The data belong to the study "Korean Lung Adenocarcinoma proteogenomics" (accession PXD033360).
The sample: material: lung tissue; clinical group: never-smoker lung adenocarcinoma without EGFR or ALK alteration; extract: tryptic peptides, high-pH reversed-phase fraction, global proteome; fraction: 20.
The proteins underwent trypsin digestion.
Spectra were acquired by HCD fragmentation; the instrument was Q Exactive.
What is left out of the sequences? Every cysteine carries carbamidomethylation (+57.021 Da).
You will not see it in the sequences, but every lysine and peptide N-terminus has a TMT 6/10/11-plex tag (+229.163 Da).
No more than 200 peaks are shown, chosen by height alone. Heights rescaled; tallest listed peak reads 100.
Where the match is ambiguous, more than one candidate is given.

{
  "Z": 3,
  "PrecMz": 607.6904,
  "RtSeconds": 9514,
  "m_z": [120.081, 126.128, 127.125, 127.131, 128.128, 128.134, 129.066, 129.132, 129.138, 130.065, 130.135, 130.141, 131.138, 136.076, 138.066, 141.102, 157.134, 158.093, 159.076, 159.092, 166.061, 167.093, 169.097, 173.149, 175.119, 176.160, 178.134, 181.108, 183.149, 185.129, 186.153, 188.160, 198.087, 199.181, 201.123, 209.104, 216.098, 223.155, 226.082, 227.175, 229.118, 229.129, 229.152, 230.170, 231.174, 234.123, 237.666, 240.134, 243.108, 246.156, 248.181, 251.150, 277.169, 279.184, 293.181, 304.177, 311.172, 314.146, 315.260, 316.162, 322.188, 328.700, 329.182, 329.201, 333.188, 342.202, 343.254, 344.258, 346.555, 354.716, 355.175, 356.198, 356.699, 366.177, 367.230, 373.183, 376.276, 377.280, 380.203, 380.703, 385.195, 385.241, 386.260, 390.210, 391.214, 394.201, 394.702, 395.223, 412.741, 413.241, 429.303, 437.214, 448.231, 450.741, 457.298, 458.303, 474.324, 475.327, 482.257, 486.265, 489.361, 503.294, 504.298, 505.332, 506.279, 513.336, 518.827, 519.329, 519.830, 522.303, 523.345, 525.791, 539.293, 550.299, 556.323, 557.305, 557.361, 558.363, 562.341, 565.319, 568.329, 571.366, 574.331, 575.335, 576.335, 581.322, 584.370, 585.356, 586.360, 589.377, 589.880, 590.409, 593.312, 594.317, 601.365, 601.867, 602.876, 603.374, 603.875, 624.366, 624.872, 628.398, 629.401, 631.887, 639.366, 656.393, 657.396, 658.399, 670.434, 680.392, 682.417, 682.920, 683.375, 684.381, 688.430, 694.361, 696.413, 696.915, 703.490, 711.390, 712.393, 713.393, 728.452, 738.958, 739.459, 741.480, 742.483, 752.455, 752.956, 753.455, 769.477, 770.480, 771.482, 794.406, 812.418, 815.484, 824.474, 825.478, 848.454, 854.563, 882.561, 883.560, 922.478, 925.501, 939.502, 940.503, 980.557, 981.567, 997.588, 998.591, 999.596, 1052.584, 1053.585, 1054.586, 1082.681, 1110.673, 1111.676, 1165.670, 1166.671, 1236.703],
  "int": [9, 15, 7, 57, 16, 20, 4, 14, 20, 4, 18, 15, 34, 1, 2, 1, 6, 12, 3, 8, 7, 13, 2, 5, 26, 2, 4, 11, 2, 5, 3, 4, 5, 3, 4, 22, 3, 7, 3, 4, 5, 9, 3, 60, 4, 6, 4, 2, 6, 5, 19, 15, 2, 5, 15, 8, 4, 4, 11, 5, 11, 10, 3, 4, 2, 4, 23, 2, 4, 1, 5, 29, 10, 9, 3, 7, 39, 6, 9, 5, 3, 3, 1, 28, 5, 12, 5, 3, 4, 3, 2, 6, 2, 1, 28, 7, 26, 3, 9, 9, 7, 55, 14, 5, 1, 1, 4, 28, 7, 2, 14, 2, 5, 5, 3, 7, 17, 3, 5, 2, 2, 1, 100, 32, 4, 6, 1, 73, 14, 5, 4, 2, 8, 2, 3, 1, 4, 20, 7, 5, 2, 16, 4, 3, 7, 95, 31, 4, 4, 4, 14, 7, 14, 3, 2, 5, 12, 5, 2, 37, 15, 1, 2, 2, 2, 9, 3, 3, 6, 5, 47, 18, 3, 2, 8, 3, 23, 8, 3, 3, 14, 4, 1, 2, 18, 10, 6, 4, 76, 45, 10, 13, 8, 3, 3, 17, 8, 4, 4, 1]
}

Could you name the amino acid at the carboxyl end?
Arginine, i.e. R.

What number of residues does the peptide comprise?
15 amino acid residues.

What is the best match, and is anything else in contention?
* LNQALLDLHALGSAR - high, 99%

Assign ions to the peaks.
y1 = 175.119; y2 = 246.156; y3 = 333.188; y4 = 390.210; y5 = 503.294; y6 = 574.331; y7 = 711.390; y7++ = 356.198; y8 = 824.474; y8++ = 412.741; y9 = 939.502; y10 = 1052.584; y11 = 1165.670; y12 = 1236.703; b1 = 343.254; b2 = 457.298; b3 = 585.356; b4 = 656.393; b5 = 769.477; b6 = 882.561; b7 = 997.588; b8 = 1110.673; b9++ = 624.366; y1-NH3 = 158.093; y2-NH3 = 229.129; y3-NH3 = 316.162; y4-NH3 = 373.183; y5-NH3 = 486.265; y6-H2O = 556.323; y6-NH3 = 557.305; y7-NH3 = 694.361; y9-NH3 = 922.478; b3-NH3 = 568.329; b4-NH3 = 639.366; b5-NH3 = 752.455; b7-NH3 = 980.557; a1 = 315.260; a2 = 429.303; a3 = 557.361; a4 = 628.398; a5 = 741.480; a6 = 854.563; a8 = 1082.681; internal AL-CO = 157.134; internal SA = 159.076; internal HA-CO = 181.108; internal AL = 185.129; internal GSA-H2O = 198.087; internal LL-CO = 199.181; internal LD-CO = 201.123; internal HA = 209.104; internal GSA = 216.098; internal LH-CO = 223.155; internal LL = 227.175; internal LD = 229.118; internal NQ = 243.108; internal LH = 251.150; internal NQA = 314.146; internal LHA = 322.188; internal ALGS = 329.182; internal LLD = 342.202; internal DLH = 366.177; internal ALLD = 413.241; internal DLHA = 437.214; cleaved tag = 230.170; tag reporter = 126.128; tag reporter = 127.125; tag reporter = 127.131; tag reporter = 128.128; tag reporter = 128.134; tag reporter = 129.132; tag reporter = 129.138; tag reporter = 130.135; tag reporter = 130.141; tag reporter = 131.138; cleaved tag M+1 = 231.174; b1 M+1 = 344.258; y7++ M+1 = 356.699; y4 M+1 = 391.214; b2 M+1 = 458.303; y5 M+1 = 504.298; a3 M+1 = 558.363; y6 M+1 = 575.335; y6 M+2 = 576.335; b3 M+1 = 586.360; b9++ M+1 = 624.872; a4 M+1 = 629.401; b4 M+1 = 657.396; b4 M+2 = 658.399; y7 M+1 = 712.393; y7 M+2 = 713.393; a5 M+1 = 742.483; b5 M+1 = 770.480; b5 M+2 = 771.482; y8 M+1 = 825.478; b6 M+1 = 883.560; y9 M+1 = 940.503; b7-NH3 M+1 = 981.567; b7 M+1 = 998.591; b7 M+2 = 999.596; y10 M+1 = 1053.585; y10 M+2 = 1054.586; b8 M+1 = 1111.676; y11 M+1 = 1166.671

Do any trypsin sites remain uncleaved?
No, none.